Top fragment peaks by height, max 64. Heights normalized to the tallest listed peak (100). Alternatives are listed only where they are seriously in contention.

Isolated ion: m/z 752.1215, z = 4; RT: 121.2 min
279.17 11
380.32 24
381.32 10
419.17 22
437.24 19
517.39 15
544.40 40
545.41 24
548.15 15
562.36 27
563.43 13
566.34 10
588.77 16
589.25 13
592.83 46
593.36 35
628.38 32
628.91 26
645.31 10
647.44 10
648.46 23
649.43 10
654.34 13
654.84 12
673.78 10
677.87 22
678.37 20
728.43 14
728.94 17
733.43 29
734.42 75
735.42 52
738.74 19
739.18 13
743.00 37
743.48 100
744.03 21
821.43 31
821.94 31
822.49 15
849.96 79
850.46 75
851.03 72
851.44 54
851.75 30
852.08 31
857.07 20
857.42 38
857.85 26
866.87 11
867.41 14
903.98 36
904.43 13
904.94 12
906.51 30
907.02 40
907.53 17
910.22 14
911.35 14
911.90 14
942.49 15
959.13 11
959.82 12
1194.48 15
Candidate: YDSAPATDGSGTALGWTVAWK[+304.2054]NNYR (99%)
Molecular formula: C127[13C]7H197N36[15N]O42
Calculated mass: 3004.4622 Da
Backbone bonds with an ion: 10 of 24
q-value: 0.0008
From protein: Streptavidin (P22629)
Taxon: Streptomyces avidinii
Measured neutral mass: 3004.457 Da
Order not shown by the fragments: Y1-D2, S3-A4, P5-D8, G9-T12, G15-W16, V18-A19, W20-K21, N22-R25
Interpreted peaks:
- 566.34: y4
- 592.83: y6++
- 677.87: y8++
- 728.43: y9++
- 849.96: y11++
- 906.51: y12++
- 857.42: y21+++
- 279.17: b2
- 437.24: b4
- 821.43: b8
- 562.36: b12++
- 1194.48: b13
- 654.34: b14++
- 911.35: b19++
- 419.17: b4-H2O
- 588.77: b13-H2O++
- 645.31: b14-H2O++
- 628.38: y13+++ or y7++

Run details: The sample comes from Homo sapiens. The sample: material: brain frontal lobe extract; clinical group: non-dementia postmortem; extract: streptavidin affinity capture eluate with biotinylated somatostatin peptide baits; mixed baits: SST28, SST14, SST14Δ7–10 control. For digestion, trypsin was used. Fragmentation: CID; instrument: Orbitrap Fusion ETD. Expect fragment mass errors of up to 0.5 m/z.